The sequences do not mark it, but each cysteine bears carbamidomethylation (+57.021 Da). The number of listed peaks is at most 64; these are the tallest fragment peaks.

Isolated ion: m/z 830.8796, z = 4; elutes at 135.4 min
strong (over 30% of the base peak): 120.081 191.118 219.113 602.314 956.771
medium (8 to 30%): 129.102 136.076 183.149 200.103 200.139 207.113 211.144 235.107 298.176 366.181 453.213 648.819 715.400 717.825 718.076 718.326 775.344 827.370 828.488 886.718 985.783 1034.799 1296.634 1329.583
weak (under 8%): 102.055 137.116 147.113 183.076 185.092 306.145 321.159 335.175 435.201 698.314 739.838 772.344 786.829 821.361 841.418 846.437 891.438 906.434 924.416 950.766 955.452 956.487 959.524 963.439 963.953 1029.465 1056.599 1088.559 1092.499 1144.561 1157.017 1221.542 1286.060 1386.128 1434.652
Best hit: FAFSPLSEEEEEDEQKEPMLKESFEGMK - 0.99
Modifications: none; Theoretical neutral mass: 3319.4788 Da; Error: +3.1 ppm; Matched intensity: 69%; Taxon: Homo sapiens; Stretches of unproven order: F1-A2, D13-E14, Q15-E17, P18-L20, F24-E25, G26-M27
Fragment matches:
147.113 → y1
335.175 → y3
306.145 → y5(2+)
698.314 → y6
827.370 → y7
955.452 → y8
1296.634 → y11
648.819 → y11(2+)
841.418 → y14(2+)
963.439 → y16(2+)
1092.499 → y18(2+)
1157.017 → y19(2+)
1221.542 → y20(2+)
1286.060 → y21(2+)
1329.583 → y22(2+)
886.718 → y22(3+)
1386.128 → y23(2+)
924.416 → y23(3+)
1434.652 → y24(2+)
956.771 → y24(3+)
985.783 → y25(3+)
1034.799 → y26(3+)
219.113 → b2
366.181 → b3
453.213 → b4
129.102 → y1-H2O
435.201 → b4-H2O
191.118 → a2
183.149 → int. PL-CO
185.092 → int. SP
207.113 → int. FS-CO
211.144 → int. PL
235.107 → int. FS
298.176 → int. SPL
102.055 → Imm-E
120.081 → Imm-F

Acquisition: The sample comes from Homo sapiens. Cleaved with trypsin. Note that fragmentation was by HCD.